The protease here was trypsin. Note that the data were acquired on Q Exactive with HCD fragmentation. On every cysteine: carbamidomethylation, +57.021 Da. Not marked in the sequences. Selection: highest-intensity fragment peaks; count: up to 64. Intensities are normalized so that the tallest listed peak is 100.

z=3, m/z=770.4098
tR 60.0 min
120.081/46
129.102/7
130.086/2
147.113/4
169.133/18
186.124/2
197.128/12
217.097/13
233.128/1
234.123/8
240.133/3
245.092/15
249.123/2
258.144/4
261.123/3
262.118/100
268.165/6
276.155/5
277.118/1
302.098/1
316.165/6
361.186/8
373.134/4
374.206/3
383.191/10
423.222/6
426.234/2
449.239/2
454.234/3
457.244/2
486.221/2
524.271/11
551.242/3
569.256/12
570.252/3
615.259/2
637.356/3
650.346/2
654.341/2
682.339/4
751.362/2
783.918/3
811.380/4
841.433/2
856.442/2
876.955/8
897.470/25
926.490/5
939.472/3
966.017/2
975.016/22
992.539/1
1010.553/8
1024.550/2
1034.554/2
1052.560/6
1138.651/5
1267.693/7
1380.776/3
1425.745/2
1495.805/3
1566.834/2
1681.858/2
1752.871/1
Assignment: FNVPVADADIEKLPYITFEK
Probability correct: 99%
Other candidates: none close
Formula: C109H165N23O32
Intensity explained: 86%
Bonds covered: 17 of 19
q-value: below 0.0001
Neutral mass: 2308.208 Da
Stretches of unproven order: F1-N2, P14-Y15
Peaks accounted for: 120.081 imm F, 129.102 y(1)-H2O, 130.086 y(1)-NH3, 147.113 y(1), 169.133 int VP-CO, 197.128 int VP, 233.128 int PY-CO, 234.123 a(2), 245.092 b(2)-NH3, 249.123 int TF, 258.144 y(2)-H2O, 261.123 int PY, 262.118 b(2), 268.165 int PVA, 276.155 y(2), 277.118 int FE, 302.098 int DAD, 361.186 b(3), 373.134 int ADAD, 374.206 int LPY, 383.191 int PVAD, 423.222 y(3), 449.239 y(7)^2, 524.271 y(4), 569.256 int PVADAD, 637.356 y(5), 650.346 y(17)^3, 751.362 int PYITFE, 783.918 y(13)^2, 841.433 y(14)^2, 876.955 y(15)^2, 897.470 y(7), 926.490 y(16)^2, 966.017 y(17)-H2O^2, 975.016 y(17)^2, 992.539 y(8)-H2O, 1010.553 y(8), 1024.550 y(18)^2, 1138.651 y(9), 1267.693 y(10), 1380.776 y(11), 1495.805 y(12), 1566.834 y(13), 1681.858 y(14)